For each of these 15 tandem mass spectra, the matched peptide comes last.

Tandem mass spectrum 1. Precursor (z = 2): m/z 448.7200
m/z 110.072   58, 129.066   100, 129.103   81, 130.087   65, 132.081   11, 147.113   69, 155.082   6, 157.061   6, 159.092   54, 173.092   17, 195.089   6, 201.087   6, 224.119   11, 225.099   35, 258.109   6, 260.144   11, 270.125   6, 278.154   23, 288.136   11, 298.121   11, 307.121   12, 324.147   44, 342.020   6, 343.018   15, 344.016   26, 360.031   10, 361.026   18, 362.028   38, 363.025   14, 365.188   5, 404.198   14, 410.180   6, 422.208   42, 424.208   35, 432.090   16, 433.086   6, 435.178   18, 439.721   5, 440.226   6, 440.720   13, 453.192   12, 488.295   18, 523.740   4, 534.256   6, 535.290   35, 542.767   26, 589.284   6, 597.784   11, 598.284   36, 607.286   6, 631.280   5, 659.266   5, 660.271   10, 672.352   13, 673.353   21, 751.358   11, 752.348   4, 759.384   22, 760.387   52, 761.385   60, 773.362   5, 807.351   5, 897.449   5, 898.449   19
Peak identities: 110.072: immonium H; 129.103: y1-18; 130.087: y1-17; 147.113: y1; 225.099: b2; 260.144: y2-18; 278.154: y2; 365.188: y3; 404.198: y4-18; 422.208: y4; 439.721: precursor-18^2+; 440.226: precursor-18^2+ 13C; 535.290: y5; 672.352: y6; 759.384: y7
ID: HSHLGSMK (good, 90%)
PTMs: none
Precursor mass error: -8.9 ppm
Explained intensity: 36%

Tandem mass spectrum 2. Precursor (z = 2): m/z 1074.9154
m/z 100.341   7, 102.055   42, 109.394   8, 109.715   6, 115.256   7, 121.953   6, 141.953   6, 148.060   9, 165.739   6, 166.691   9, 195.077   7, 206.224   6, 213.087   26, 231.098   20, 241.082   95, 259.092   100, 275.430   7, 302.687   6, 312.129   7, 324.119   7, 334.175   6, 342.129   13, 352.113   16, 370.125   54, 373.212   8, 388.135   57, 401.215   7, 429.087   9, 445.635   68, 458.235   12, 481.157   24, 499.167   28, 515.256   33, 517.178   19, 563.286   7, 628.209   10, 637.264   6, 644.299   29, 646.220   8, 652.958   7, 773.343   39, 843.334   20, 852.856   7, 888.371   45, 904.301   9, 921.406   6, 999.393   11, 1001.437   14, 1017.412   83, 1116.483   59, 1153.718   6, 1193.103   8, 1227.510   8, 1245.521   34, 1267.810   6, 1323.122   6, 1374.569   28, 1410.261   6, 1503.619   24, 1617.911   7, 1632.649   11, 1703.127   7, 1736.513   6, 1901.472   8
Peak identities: 102.055: a1; 148.060: y1; 231.098: a2; 241.082: b2-18; 259.092: b2; 370.125: b3-18; 388.135: b3; 401.215: y3; 458.235: y4; 499.167: b4-18; 515.256: y5; 517.178: b4; 628.209: b5-18; 644.299: y6; 646.220: b5; 773.343: y7; 888.371: y8; 904.301: b7; 999.393: y9-18; 1017.412: y9; 1116.483: y10; 1227.510: y11-18; 1245.521: y11; 1374.569: y12; 1503.619: y13; 1632.649: y14
ID: EEEEEEEEVEDEEGGPRE (firm, 99%)
PTMs: none
Precursor mass error: +1.1 ppm
Explained intensity: 69%

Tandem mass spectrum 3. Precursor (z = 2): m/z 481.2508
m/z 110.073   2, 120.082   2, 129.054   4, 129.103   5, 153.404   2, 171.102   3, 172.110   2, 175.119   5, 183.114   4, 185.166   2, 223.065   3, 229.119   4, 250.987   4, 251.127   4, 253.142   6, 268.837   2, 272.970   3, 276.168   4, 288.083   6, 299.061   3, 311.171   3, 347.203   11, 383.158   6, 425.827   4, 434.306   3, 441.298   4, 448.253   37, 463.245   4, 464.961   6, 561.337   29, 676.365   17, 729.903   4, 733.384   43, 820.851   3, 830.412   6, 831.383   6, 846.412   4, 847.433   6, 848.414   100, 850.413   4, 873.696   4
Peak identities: 175.119: y1; 229.119: b2; 276.168: y2; 288.083: int. N[Deamidated]GD; 347.203: y3; 383.158: b4-18; 448.253: y4; 561.337: y5; 676.365: y6; 733.384: y7; 831.383: y8-17; 848.414: y8
ID: LN[Deamidated]GDLTATR (firm, 99%)
PTMs: deamidation on N2
Precursor mass error: -0.6 ppm
Explained intensity: 71%

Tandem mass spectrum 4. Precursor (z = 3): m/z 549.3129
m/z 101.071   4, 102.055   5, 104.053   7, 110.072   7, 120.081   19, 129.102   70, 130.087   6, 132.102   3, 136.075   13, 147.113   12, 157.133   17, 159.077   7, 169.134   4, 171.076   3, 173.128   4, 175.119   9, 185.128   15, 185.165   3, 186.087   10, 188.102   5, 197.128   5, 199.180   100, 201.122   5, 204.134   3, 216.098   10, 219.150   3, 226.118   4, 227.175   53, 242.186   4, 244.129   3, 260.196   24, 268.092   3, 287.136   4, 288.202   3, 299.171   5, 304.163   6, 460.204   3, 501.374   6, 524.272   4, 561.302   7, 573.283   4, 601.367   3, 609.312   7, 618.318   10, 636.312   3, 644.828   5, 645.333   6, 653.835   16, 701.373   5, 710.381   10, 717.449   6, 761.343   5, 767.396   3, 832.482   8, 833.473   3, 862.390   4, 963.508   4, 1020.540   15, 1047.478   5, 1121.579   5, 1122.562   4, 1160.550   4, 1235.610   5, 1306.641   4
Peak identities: 104.053: immonium M; 132.102: y1; 157.133: int. IA-28; 159.077: int. TG; 185.128: int. IA; 186.087: int. AN; 188.102: int. NT-28; 199.180: a2; 216.098: int. NT; 227.175: b2; 242.186: y2-18; 244.129: int. DK; 260.196: y2; 287.136: int. ANT; 299.171: int. IAN; 460.204: int. DTDK; 501.374: y4; 561.302: y10^2+; 609.312: y11-18^2+; 618.318: y11^2+; 644.828: y12-18^2+; 645.333: y12-17^2+; 653.835: y12^2+; 701.373: y13-18^2+; 710.381: y13^2+; 717.449: y6; 832.482: y7; 963.508: y8; 1020.540: y9; 1121.579: y10; 1235.610: y11
ID: ILIANTGMDTDKIKI (firm, 99%)
PTMs: none
Precursor mass error: +2.9 ppm
Explained intensity: 62%

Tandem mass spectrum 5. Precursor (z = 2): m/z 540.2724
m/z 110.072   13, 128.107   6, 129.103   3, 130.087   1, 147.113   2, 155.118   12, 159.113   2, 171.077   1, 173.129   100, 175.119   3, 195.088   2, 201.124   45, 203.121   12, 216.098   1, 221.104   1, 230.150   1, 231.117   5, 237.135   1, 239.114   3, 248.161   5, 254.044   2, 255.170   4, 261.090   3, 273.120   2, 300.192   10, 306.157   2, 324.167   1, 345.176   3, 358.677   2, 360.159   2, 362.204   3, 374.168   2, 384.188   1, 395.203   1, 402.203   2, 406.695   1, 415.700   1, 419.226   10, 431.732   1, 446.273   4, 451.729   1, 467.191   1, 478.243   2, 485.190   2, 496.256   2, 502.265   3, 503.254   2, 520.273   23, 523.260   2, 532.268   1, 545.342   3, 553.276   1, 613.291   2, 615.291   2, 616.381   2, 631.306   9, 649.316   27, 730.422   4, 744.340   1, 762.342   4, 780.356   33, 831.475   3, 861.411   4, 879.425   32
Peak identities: 129.103: y1-18; 130.087: y1-17; 147.113: y1; 173.129: a2; 201.124: b2; 203.121: int. VM-28; 216.098: int. NT; 230.150: y2-18; 231.117: int. VM; 248.161: y2; 261.090: int. ME; 273.120: int. TGN; 300.192: b3; 345.176: y3-17; 360.159: int. VME; 362.204: y3; 374.168: int. TGNT; 402.203: y4-17; 419.226: y4; 502.265: y5-18; 520.273: y5; 631.306: y6-18; 649.316: y6; 762.342: y7-18; 780.356: y7; 861.411: y8-18; 879.425: y8
ID: SIVMETGNTK (firm, 99%)
PTMs: none
Precursor mass error: -2.4 ppm
Explained intensity: 78%

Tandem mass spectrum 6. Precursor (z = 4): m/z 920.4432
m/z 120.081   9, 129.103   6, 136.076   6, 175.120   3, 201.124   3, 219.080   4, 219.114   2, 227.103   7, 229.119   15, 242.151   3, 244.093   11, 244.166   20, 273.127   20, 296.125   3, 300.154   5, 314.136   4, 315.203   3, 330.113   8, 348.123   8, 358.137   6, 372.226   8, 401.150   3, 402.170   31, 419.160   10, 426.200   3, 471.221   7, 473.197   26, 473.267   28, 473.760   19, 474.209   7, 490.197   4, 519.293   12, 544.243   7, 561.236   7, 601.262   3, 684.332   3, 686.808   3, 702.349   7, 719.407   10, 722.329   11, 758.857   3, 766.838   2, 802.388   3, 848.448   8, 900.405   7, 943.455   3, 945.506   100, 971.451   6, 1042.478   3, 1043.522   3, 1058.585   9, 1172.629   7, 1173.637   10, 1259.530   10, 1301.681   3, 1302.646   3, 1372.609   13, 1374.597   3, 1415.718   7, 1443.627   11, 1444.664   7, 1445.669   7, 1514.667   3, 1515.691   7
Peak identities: 120.081: immonium F; 129.103: y1-18; 201.124: int. SI; 219.080: int. M[Oxidation]A; 219.114: int. AF; 227.103: int. PE; 229.119: int. VE; 244.093: int. NE; 244.166: y2; 273.127: b2; 296.125: int. PES-18; 300.154: int. VEA; 314.136: int. PES; 315.203: y3; 330.113: int. AEM[Oxidation]-18; 348.123: int. AEM[Oxidation]; 358.137: int. NEN; 372.226: y4; 402.170: b3; 419.160: int. AAEM[Oxidation]; 471.221: int. LNEN; 473.197: b4; 519.293: y5; 544.243: b5; 601.262: b6; 686.808: b12^2+; 719.407: y7; 722.329: b13^2+; 848.448: y8; 945.506: y9; 1058.585: y10; 1172.629: y11; 1259.530: b11; 1301.681: y12; 1372.609: b12; 1415.718: y13; 1443.627: b13; 1514.667: b14; 1515.691: b28-17^2+
ID: [Acetyl]-MVEAAGEDERELAAEM[Oxidation]AAAFLNENLPESIFGAPK (firm, 99%)
PTMs: acetylation on the N-terminus and oxidation on M16
Precursor mass error: +5.6 ppm
Explained intensity: 74%

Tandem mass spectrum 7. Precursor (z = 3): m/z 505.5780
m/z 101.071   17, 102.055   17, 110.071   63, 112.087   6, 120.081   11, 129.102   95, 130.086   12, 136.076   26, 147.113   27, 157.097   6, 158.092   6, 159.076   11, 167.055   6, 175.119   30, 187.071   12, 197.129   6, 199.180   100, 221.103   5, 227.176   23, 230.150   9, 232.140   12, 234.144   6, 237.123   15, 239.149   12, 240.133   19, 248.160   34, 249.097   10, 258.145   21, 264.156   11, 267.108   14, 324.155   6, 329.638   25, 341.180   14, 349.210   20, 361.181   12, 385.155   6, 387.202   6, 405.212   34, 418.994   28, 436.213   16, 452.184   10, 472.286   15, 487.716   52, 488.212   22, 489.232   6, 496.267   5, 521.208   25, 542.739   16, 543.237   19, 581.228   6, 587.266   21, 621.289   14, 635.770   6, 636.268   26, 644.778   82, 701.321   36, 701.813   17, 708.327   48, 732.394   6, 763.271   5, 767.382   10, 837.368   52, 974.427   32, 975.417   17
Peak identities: 101.071: immonium Q; 102.055: immonium E; 110.071: immonium H; 112.087: immonium R-17; 158.092: y1-17; 159.076: int. DA-28; 175.119: y1; 187.071: int. DA; 199.180: a2; 227.176: b2; 249.097: int. HE-18; 267.108: int. HE; 436.213: y4; 452.184: int. DAQH; 487.716: y9^2+; 542.739: y10-18^2+; 543.237: y10-17^2+; 587.266: y11^2+; 621.289: y6; 635.770: y12-18^2+; 636.268: y12-17^2+; 644.778: y12^2+; 701.321: y13^2+; 708.327: y7; 837.368: y8; 974.427: y9
ID: LLDAQHESGQSSSR (firm, 99%)
PTMs: none
Precursor mass error: +0.0 ppm
Explained intensity: 54%

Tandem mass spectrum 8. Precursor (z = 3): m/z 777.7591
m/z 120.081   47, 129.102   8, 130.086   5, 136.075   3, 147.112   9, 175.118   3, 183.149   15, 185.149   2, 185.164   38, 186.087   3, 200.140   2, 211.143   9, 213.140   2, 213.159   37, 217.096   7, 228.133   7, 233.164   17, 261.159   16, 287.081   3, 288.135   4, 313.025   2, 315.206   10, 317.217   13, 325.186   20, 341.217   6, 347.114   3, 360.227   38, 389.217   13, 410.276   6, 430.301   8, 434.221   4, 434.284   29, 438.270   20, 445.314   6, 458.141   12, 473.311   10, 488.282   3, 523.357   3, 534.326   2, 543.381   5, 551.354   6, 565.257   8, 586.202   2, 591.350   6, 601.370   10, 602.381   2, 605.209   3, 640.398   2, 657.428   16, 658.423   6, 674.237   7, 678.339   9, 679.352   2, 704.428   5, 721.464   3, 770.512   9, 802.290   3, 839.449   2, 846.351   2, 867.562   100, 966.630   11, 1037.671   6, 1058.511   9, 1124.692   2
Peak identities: 120.081: immonium F; 129.102: y1-18; 130.086: y1-17; 147.112: y1; 317.217: y3; 325.186: int. PLN; 341.217: int. LNL; 389.217: int. FLQ; 430.301: y4; 434.284: y8^2+; 438.270: int. PLNL; 543.381: y5; 551.354: int. PLNLI; 640.398: y6-17; 657.428: y6; 770.512: y7; 867.562: y8; 966.630: y9; 1037.671: y10; 1124.692: y11
ID: [Acetyl]-IFLQGGGC[Carbamidomethyl]GQFSAVPLNLIGLK (good, 90%)
PTMs: acetylation on the N-terminus and carbamidomethylation on C8
Precursor mass error: +4.2 ppm
Explained intensity: 49%

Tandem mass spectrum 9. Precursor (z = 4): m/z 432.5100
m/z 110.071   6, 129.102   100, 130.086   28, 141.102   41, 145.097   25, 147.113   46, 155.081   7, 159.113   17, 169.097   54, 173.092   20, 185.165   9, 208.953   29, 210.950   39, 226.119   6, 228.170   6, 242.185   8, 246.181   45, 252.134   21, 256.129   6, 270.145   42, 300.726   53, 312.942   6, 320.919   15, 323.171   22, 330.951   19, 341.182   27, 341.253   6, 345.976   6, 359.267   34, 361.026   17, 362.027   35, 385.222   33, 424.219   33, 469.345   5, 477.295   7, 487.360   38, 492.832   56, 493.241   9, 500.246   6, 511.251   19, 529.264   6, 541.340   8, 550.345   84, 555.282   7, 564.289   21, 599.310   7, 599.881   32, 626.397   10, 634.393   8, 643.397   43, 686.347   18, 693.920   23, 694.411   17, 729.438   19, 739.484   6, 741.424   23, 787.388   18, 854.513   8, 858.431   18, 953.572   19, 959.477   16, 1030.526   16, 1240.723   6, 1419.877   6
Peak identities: 129.102: y1-18; 130.086: y1-17; 141.102: a2; 145.097: int. AT-28; 147.113: y1; 155.081: int. AT-18; 169.097: b2; 173.092: int. AT; 228.170: y2-18; 242.185: int. IK; 246.181: y2; 252.134: b3-18; 270.145: b3; 300.726: y5^2+; 323.171: b4-18; 341.182: b4; 341.253: y3-18; 359.267: y3; 385.222: int. DLR; 424.219: b5-18; 487.360: y4; 492.832: y8^2+; 500.246: int. DLRD; 511.251: b6-18; 529.264: b6; 541.340: y9-18^2+; 550.345: y9^2+; 555.282: b11-18^2+; 564.289: b11^2+; 599.881: y10^2+; 634.393: y11-18^2+; 643.397: y11^2+; 693.920: y12^2+; 729.438: y13^2+; 741.424: b14^2+
ID: PATATSVDLRDIKIVK (good, 90%)
PTMs: none
Precursor mass error: +6.9 ppm
Explained intensity: 73%

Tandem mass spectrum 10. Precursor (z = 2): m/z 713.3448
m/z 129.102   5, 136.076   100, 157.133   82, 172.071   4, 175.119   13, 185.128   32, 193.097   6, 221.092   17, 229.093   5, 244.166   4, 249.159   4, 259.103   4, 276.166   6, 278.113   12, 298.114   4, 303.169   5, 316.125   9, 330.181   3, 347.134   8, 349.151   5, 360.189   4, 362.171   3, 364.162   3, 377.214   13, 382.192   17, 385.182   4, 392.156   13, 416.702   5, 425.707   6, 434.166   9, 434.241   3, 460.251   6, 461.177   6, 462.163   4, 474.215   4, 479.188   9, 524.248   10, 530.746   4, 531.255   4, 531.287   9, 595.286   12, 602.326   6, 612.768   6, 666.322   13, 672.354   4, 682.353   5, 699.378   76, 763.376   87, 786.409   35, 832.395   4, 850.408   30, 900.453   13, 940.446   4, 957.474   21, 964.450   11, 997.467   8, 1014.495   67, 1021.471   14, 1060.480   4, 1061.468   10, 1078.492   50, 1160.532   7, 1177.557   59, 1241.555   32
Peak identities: 136.076: immonium Y; 157.133: a2; 172.071: int. GN; 175.119: y1; 185.128: b2; 193.097: int. YG-28; 221.092: int. YG; 229.093: int. GGN; 259.103: int. GNS; 276.166: y2; 278.113: int. YGG; 316.125: int. GGNS; 330.181: b3-18; 360.189: y3-17; 377.214: y3; 382.192: y7^2+; 392.156: int. YGGN; 416.702: y8-18^2+; 425.707: y8^2+; 460.251: y4-64; 474.215: y9-17^2+; 524.248: y4; 530.746: y11-18^2+; 531.287: y5-64; 595.286: y5; 602.326: y6-64; 612.768: y12-17^2+; 666.322: y6; 699.378: y7-64; 763.376: y7; 786.409: y8-64; 832.395: y8-18; 850.408: y8; 900.453: y9-64; 957.474: y10-64; 964.450: y9; 1014.495: y11-64; 1021.471: y10; 1060.480: y11-18; 1061.468: y11-17; 1078.492: y11; 1177.557: y12-64; 1241.555: y12
ID: AIYGGNSPAAM[Oxidation]TTR (firm, 99%)
PTMs: oxidation on M11
Precursor mass error: +2.3 ppm
Explained intensity: 90%

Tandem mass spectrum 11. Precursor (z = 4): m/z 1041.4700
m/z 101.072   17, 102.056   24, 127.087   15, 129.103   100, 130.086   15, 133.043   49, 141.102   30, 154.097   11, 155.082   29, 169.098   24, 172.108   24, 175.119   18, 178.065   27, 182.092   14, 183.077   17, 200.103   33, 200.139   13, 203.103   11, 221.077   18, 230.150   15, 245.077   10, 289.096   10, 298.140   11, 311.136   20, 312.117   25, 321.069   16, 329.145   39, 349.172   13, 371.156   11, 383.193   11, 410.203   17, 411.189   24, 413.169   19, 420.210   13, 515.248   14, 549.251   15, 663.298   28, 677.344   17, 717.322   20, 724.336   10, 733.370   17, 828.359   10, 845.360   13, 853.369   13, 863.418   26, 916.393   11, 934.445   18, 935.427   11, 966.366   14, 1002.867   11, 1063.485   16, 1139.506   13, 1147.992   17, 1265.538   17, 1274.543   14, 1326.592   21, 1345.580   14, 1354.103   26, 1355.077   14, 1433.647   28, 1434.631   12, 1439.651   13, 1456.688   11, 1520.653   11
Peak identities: 101.072: a1; 102.056: immonium E; 141.102: int. PA-28; 169.098: int. PA; 172.108: a2; 182.092: b2-18; 183.077: b2-17; 200.103: b2; 200.139: int. AK; 221.077: y2; 230.150: int. TK; 245.077: int. ED; 298.140: int. PAE; 311.136: b3-18; 312.117: b3-17; 329.145: b3; 349.172: y3; 371.156: int. PASD; 410.203: b4-18; 411.189: b4-17; 413.169: int. PAEN[Deamidated]; 420.210: y4; 549.251: y5; 663.298: b12-18^2+; 677.344: y6; 717.322: y14^2+; 724.336: b7-17; 853.369: b8-17; 863.418: y8; 934.445: y9; 1063.485: y10; 1139.506: y22-17^2+; 1147.992: y22^2+; 1265.538: y12; 1326.592: b12-17; 1345.580: y38^3+; 1354.103: y26^2+; 1433.647: y14; 1439.651: b13-17; 1456.688: b13; 1520.653: y15
ID: QAEVANQETKEDLPAEN[Deamidated]GETKTEESPASDEAGEKEAKSD (good, 85%)
PTMs: deamidation on N17
Precursor mass error: +0.9 ppm
Explained intensity: 63%

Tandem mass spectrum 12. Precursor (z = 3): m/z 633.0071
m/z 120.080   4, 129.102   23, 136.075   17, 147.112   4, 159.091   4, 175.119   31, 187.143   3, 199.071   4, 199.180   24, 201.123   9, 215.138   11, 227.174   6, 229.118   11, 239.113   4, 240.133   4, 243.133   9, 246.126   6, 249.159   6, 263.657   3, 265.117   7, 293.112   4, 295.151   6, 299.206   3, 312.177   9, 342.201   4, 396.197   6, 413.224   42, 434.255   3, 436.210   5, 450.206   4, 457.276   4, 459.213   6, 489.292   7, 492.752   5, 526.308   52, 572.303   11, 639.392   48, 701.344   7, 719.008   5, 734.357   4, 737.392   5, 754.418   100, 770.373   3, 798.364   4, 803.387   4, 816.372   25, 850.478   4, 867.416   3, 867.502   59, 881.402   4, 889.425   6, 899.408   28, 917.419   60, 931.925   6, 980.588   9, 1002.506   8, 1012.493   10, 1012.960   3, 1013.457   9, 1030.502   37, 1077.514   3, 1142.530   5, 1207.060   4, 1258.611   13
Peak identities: 175.119: y1; 187.143: int. TI-28; 199.180: int. II-28; 201.123: int. ID-28; 215.138: int. TI; 227.174: int. II; 229.118: int. ID; 239.113: int. TH; 263.657: y4^2+; 295.151: y2-17; 299.206: b3; 312.177: y2; 342.201: int. IID; 396.197: y3-17; 413.224: y3; 434.255: y7^2+; 450.206: b9-18^2+; 457.276: b5; 459.213: b9^2+; 526.308: y4; 572.303: b6; 639.392: y5; 701.344: b7; 737.392: y6-17; 754.418: y6; 798.364: b8-18; 816.372: b8; 850.478: y7-17; 867.502: y7; 889.425: a9; 899.408: b9-18; 917.419: b9; 980.588: y8; 1002.506: a10; 1012.493: b10-18; 1030.502: b10; 1258.611: b12
ID: KGLGTDEDTIIDIITHR (firm, 99%)
PTMs: none
Precursor mass error: +2.2 ppm
Explained intensity: 81%

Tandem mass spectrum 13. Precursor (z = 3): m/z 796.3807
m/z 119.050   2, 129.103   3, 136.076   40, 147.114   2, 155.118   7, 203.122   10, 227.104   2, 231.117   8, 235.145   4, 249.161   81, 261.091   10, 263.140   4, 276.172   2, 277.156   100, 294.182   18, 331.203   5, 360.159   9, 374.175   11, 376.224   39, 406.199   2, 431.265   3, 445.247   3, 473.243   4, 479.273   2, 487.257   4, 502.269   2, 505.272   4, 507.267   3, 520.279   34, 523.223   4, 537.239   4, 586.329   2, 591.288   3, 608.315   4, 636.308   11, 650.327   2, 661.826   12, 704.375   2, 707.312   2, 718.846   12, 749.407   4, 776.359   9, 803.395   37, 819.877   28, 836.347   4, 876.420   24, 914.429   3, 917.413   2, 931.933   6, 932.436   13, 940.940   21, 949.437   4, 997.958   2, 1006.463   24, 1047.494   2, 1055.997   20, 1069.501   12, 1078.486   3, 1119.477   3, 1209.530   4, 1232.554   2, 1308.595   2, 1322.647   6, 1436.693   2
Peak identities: 129.103: y1-18; 136.076: immonium Y; 147.114: y1; 203.122: int. VM-28; 227.104: int. EP; 231.117: int. VM; 235.145: int. YV-28; 249.161: a2; 261.091: int. ME; 263.140: int. YV; 276.172: y2-18; 277.156: b2; 294.182: y2; 360.159: int. VME; 374.175: int. MEI; 376.224: b3; 406.199: y3-17; 473.243: int. VMEI; 479.273: a4; 502.269: y4-18; 507.267: b4; 520.279: y4; 523.223: int. YVME; 608.315: a5; 636.308: b5; 661.826: y12^2+; 718.846: y13^2+; 776.359: y14^2+; 803.395: y7; 819.877: y15^2+; 876.420: y16^2+; 914.429: y8-18; 931.933: y17-18^2+; 932.436: y8; 940.940: y17^2+; 1006.463: y18^2+; 1055.997: y19^2+; 1069.501: y9; 1322.647: y12; 1436.693: y13
ID: LYVMEISDNPGVHEPGEPEFK (firm, 99%)
PTMs: none
Precursor mass error: +2.2 ppm
Explained intensity: 89%

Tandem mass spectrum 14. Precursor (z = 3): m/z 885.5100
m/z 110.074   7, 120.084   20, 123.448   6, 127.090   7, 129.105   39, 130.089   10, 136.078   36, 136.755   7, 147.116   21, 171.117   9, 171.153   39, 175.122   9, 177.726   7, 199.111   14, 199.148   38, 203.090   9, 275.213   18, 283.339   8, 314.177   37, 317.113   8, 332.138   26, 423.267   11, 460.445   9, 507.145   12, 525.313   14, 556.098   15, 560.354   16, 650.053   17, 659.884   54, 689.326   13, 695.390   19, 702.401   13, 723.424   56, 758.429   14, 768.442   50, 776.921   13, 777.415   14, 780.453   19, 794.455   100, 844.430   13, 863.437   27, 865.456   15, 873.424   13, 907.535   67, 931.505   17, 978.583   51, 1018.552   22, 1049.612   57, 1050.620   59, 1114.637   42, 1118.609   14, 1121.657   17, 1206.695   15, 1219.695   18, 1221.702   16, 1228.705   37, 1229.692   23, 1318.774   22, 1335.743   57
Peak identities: 129.105: y1-18; 130.089: y1-17; 136.078: immonium Y; 147.116: y1; 275.213: y2; 525.313: y10^2+; 560.354: y5; 659.884: y13^2+; 723.424: y6; 794.455: y7; 907.535: y8; 978.583: y9; 1049.612: y10; 1050.620: y10 13C; 1221.702: y12; 1318.774: y13
ID: ITGLNVLRIINEPTAAAIAYGLDKK (good, 90%)
PTMs: none
Precursor mass error: -3.2 ppm
Explained intensity: 44%

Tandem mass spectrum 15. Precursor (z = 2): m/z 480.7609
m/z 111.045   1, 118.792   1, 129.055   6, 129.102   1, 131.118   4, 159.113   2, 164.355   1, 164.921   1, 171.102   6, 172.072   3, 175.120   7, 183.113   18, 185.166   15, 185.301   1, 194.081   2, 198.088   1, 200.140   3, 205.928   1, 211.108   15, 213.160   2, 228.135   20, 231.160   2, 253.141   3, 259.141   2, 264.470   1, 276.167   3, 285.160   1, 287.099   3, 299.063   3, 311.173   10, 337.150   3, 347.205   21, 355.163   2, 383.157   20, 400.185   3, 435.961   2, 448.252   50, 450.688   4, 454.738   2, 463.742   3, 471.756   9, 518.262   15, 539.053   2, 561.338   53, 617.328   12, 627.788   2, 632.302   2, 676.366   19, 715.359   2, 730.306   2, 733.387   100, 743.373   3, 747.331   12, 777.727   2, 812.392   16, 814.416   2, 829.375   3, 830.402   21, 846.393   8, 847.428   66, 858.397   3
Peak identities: 172.072: int. NG; 175.120: y1; 200.140: a2; 211.108: b2-17; 228.135: b2; 259.141: y2-17; 276.167: y2; 285.160: b3; 287.099: int. NGD; 347.205: y3; 383.157: b4-17; 400.185: b4; 448.252: y4; 471.756: precursor-18^2+; 561.338: y5; 676.366: y6; 733.387: y7; 830.402: y8-17; 847.428: y8
ID: LNGDLTATR (firm, 99%)
PTMs: none
Precursor mass error: +3.8 ppm
Explained intensity: 69%

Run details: The sample is from Homo sapiens. The spectra were recorded with HCD fragmentation.